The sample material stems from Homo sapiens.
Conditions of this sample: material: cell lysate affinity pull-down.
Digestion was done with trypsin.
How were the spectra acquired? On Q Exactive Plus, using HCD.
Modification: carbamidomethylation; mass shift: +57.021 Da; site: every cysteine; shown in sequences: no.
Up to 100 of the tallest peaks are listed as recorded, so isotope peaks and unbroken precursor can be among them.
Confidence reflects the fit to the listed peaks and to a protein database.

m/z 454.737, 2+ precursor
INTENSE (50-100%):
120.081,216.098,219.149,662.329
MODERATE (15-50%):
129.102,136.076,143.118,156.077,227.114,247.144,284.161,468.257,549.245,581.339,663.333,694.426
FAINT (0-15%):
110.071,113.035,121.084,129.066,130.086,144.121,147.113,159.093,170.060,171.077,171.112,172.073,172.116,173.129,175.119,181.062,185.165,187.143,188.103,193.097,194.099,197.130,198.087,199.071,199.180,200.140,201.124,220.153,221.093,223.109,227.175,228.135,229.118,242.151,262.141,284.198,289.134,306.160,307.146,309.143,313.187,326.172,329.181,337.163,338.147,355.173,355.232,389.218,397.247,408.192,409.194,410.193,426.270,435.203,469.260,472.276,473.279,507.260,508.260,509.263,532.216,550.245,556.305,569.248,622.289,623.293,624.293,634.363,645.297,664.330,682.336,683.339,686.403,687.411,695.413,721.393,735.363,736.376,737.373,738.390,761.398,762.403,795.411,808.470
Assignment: FVIVDCR (strong)
Formula: C40H65N11O11S; Theoretical neutral mass: 907.4586 Da; Intensity explained: 37%; Bond coverage: 4 of 6; Species: Homo sapiens; Neutral mass: 907.459 Da; Residues whose order the peaks leave open: V4-C6
What each peak is: [(662.329, "y5"), (120.081, "imm. F"), (219.149, "a2"), (663.333, "y5 13C"), (549.245, "y4"), (247.144, "b2"), (761.398, "y6"), (220.153, "a2 13C"), (175.119, "y1"), (550.245, "y4 13C"), (762.403, "y6 13C"), (121.084, "imm. F 13C"), (664.330, "y5 13C2"), (532.216, "y4-NH3"), (645.297, "y5-NH3")]